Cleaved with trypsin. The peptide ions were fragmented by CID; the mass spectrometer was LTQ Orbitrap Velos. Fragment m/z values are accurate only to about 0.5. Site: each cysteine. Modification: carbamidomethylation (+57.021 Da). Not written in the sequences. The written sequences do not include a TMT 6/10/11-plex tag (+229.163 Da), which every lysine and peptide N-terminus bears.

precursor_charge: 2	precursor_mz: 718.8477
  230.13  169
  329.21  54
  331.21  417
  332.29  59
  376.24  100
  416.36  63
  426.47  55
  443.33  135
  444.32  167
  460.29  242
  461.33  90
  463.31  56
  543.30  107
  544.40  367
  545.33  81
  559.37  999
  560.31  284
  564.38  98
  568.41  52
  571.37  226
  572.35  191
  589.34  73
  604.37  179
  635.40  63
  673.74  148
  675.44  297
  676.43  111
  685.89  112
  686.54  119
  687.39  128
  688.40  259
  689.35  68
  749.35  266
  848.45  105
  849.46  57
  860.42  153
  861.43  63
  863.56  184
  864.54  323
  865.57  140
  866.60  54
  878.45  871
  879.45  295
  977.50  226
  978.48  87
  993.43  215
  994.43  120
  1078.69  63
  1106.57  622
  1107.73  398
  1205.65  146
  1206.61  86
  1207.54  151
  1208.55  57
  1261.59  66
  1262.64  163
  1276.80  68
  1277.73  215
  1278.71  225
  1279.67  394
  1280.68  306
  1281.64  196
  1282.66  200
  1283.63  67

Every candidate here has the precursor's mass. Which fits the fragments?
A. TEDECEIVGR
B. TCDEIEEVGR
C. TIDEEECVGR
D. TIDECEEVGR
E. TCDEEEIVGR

D, i.e. TIDECEEVGR. The b and y ions that match come to 9 for A, 9 for B, 10 for C, 14 for D and 8 for E.

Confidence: very strong, 99%
Fragment annotation: y3 or b1 at 331.21 | a2 at 416.36 | b2-H2O at 426.47 | y4-NH3 at 443.33 | b2 at 444.32 | y4 at 460.29 | y4 isotope at 461.33 | b3 at 559.37 | b3 isotope at 560.31 | y5 at 589.34 | b4 at 688.40 | b4 isotope at 689.35 | y6 at 749.35 | b5 at 848.45 | b5 isotope at 849.46 | y7-H2O at 860.42 | y7 at 878.45 | y7 isotope at 879.45 | b6 at 977.50 | b6 isotope at 978.48 | y8 at 993.43 | y8 isotope at 994.43 | y9 or b7 at 1106.57 | b8 at 1205.65 | b8 isotope at 1206.61 | b9 at 1262.64